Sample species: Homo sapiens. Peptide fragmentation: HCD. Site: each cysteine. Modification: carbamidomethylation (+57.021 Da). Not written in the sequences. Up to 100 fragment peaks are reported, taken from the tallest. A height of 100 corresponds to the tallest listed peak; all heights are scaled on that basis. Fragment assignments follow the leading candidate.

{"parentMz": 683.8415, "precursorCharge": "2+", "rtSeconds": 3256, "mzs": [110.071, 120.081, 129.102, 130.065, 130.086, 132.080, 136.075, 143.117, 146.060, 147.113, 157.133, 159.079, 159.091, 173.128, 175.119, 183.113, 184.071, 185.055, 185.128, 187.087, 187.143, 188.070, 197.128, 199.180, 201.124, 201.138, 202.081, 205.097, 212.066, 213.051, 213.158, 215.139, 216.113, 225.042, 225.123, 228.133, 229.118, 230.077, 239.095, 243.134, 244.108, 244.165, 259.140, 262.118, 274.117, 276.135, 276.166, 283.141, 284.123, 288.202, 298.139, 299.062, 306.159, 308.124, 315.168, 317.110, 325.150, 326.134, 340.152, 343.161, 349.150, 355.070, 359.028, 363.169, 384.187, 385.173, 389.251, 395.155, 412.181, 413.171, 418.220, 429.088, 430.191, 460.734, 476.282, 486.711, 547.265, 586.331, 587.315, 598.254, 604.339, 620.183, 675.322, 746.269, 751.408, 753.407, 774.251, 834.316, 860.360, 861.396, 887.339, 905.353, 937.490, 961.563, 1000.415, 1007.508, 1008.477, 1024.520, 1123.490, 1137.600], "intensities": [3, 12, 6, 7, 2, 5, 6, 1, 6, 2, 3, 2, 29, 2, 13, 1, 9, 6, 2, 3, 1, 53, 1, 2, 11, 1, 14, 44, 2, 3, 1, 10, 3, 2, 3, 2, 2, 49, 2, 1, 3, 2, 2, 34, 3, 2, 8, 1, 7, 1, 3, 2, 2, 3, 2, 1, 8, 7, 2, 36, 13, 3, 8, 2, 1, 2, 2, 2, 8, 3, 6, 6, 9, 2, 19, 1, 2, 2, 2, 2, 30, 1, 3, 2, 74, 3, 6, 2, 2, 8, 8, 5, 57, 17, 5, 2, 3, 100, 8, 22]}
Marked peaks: y1 +R at 175.119, y2 +T at 276.166, y3 +I at 389.251, y4 +S at 476.282, y5 +Q at 604.339, y6 +F at 751.408, y7 +W at 937.490, y8 +S at 1024.520, y9 +L at 1137.600, b2 +ND at 230.077, b3 +L at 343.161, b4 +S at 430.191, y2-NH3 at 259.140, y5-H2O at 586.331, y5-NH3 at 587.315, y7-NH3++ at 460.734, b2-H2O at 212.066, b2-NH3 at 213.051, b3-H2O at 325.150, b3-NH3 at 326.134, b4-H2O at 412.181, b4-NH3 at 413.171, a2 at 202.081, a3 at 315.168, precursor-NH3++ at 675.322, internal-LS-CO at 173.128, internal-LS-H2O at 183.113, internal-IT-CO at 187.143, internal-IT-H2O at 197.128, internal-LS at 201.124, internal-IT at 215.139, internal-DL at 229.118, internal-SW at 274.117, internal-FQ at 276.135, Imm-F at 120.081, Imm-W at 159.091
ID: NDLSWFQSITR (near certain)
Mods: none; Molecular formula: C61H91N17O19; Precursor error: +0.5 ppm; Matched intensity: 61%; Backbone bonds with an ion: 9 of 10; Taxon: Homo sapiens; Precursor neutral mass: 1365.668 Da